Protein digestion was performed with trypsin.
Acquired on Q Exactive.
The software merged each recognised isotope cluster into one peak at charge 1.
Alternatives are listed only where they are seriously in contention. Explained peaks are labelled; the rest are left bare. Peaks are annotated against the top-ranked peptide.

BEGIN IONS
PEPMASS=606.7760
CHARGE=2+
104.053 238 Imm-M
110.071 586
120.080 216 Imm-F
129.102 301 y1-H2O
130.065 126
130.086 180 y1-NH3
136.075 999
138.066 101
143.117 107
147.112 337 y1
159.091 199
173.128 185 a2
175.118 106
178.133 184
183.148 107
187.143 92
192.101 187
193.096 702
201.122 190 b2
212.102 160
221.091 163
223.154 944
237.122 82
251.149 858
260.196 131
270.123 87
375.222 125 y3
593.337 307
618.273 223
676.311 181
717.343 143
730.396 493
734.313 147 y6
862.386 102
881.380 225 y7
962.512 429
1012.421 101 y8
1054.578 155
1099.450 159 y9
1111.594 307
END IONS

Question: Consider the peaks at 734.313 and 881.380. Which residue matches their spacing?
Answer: Delta = 147.067; match: phenylalanine (F) (residue mass 147.068).

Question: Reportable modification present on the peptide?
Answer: No, none.

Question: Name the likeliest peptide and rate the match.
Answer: ISMFDDEVEK (0.99)

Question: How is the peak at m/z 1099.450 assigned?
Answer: Ion y9 is the peak at m/z 1099.450: the last 9 residues (SMFDDEVEK), charge 1+.

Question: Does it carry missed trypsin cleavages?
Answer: It has none.